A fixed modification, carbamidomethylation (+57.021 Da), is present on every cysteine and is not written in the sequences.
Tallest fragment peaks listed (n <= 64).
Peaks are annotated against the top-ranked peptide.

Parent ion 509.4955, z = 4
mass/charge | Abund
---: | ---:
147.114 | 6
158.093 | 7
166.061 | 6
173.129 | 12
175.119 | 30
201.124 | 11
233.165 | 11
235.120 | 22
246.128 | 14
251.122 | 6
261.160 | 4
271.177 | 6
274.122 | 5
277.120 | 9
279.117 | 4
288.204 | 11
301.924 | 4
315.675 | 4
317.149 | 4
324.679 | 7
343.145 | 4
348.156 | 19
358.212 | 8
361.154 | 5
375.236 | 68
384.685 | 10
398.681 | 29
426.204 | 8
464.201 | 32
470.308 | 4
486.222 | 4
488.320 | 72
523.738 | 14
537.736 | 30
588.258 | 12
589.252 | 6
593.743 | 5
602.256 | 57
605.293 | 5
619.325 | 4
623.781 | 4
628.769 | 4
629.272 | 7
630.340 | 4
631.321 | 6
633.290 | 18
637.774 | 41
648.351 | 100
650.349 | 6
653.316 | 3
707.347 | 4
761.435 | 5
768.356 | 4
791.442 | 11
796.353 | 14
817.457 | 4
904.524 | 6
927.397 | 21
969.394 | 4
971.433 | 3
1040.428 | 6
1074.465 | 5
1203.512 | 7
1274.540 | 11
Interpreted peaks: 158.093 y1-17 | 173.129 internal LS-28 | 175.119 y1 | 201.124 internal LS | 235.120 b2 | 246.128 internal IC-28 | 251.122 internal MF-28 | 271.177 y2-17 | 274.122 internal IC | 277.120 internal FE | 279.117 internal MF | 288.204 y2 | 315.675 y5-18^2 | 317.149 b5^2 | 324.679 y5^2 | 343.145 internal CLS-18 | 348.156 internal FEA | 358.212 y3-17 | 361.154 internal CLS | 375.236 y3 | 398.681 b6^2 | 464.201 b7^2 | 470.308 y4-18 | 488.320 y4 | 537.736 b8^2 | 593.743 b9-17^2 | 602.256 b9^2 | 605.293 a5 | 628.769 b10-18^2 | 630.340 y5-18 | 631.321 y5-17 | 633.290 b5 | 637.774 b10^2 | 648.351 y5 | 761.435 y6 | 768.356 a6 | 796.353 b6 | 927.397 b7 | 1074.465 b8 | 1203.512 b9 | 1274.540 b10
Top hit: PHFNHYMFEAICLSIR (0.99)
Modifications: only the fixed ones
Precursor error: -3.7 ppm
Matched intensity: 83%
Cleavages seen: 12 of 15
Protein: Exportin-2 (CSE1L, P55060)
Location: 612-627
Taxon: Homo sapiens
Observed mass: 2033.953 Da
Order not shown by the fragments: P1-H2, F3-H5

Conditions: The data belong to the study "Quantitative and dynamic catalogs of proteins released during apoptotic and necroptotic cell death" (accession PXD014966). The specimen is from Homo sapiens. The sample: time: 7 h; method: label-free. The protease used was trypsin. Precursors were fragmented using HCD.